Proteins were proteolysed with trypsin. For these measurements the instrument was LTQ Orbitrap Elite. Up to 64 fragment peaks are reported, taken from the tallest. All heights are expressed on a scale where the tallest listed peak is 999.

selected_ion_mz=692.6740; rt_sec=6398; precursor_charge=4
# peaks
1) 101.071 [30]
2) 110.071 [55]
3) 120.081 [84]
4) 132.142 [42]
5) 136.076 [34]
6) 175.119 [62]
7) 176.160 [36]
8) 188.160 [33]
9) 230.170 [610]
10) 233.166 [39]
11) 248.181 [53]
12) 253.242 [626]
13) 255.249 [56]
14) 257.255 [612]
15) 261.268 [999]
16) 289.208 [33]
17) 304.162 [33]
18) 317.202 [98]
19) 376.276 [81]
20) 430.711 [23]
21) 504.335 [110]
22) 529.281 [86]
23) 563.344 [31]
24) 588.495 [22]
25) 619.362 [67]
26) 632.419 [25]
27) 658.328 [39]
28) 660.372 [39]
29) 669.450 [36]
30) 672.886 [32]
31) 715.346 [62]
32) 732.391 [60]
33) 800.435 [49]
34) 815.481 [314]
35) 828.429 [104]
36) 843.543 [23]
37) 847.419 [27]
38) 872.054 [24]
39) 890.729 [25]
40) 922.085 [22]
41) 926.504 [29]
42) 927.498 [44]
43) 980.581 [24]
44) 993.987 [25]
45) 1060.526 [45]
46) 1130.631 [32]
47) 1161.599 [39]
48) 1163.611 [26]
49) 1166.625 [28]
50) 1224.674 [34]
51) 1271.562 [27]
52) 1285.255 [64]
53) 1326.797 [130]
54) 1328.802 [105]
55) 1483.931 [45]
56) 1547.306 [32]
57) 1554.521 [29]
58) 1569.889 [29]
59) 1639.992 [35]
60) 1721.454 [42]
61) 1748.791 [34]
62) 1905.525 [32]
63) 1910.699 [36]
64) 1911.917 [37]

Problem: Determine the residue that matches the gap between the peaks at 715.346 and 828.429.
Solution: The two peaks differ by 113.083; this matches leucine or isoleucine (L/I), residue mass 113.084.

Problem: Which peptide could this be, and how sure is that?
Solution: [TMT6plex]-SPDEGLVK[TMT6plex]PITK[TMT6plex]PVDQK[TMT6plex]
Chance of being right: 99%

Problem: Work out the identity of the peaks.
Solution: 101.071 [immonium Q] | 230.170 [intact tag] | 289.208 [a1] | 317.202 [b1] | 376.276 [y1] | 504.335 [y2] | 529.281 [b3] | 619.362 [y3] | 658.328 [b4] | 715.346 [b5] | 800.435 [a6] | 815.481 [y5] | 828.429 [b6] | 927.498 [b7] | 1483.931 [y9]

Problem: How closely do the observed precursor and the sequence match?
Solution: m/z (calc) = 692.6739; error = +0.1 ppm.

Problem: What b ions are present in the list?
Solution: b1, b3, b4, b5, b6 and b7.

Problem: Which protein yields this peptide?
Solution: RNA polymerase II-associated protein 3 (MGAL_10B056640, A0A8B6EM80), residues 259 to 275.

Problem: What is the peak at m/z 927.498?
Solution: The ion observed at m/z 927.498 is b7. It represents the first 7 residues (SPDEGLV), charge 1+.